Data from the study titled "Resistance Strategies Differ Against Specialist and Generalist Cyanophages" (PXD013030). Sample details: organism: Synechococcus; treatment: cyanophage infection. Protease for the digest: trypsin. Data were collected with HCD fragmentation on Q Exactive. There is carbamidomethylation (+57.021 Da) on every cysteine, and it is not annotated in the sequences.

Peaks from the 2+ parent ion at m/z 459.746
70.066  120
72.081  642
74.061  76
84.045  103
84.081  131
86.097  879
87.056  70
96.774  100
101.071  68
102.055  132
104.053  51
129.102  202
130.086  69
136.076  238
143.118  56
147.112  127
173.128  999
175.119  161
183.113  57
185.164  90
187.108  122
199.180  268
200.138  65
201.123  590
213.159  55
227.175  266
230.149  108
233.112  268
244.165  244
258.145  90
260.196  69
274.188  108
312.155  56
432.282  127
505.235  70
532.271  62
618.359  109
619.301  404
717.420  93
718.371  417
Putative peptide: SLVSEEVR
Assignment confidence: 99%
Runners-up: n/a
Intensity explained: 61%
Cleavages seen: 5 of 7
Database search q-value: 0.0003
Fragment annotation:
70.066  120 <?>
72.081  642 <immonium V>
74.061  76 <?>
84.045  103 <immonium E-H2O>
84.081  131 <?>
86.097  879 <immonium L/I>
87.056  70 <?>
96.774  100 <?>
101.071  68 <?>
102.055  132 <immonium E>
104.053  51 <?>
129.102  202 <?>
130.086  69 <?>
136.076  238 <?>
143.118  56 <?>
147.112  127 <?>
173.128  999 <a2>
175.119  161 <y1>
183.113  57 <b2-H2O>
185.164  90 <internal LV-CO>
187.108  122 <internal VS>
199.180  268 <?>
200.138  65 <?>
201.123  590 <b2>
213.159  55 <internal LV>
227.175  266 <?>
230.149  108 <?>
233.112  268 <?>
244.165  244 <?>
258.145  90 <?>
260.196  69 <?>
274.188  108 <y2>
312.155  56 <?>
432.282  127 <?>
505.235  70 <?>
532.271  62 <y4>
618.359  109 <?>
619.301  404 <y5>
717.420  93 <?>
718.371  417 <y6>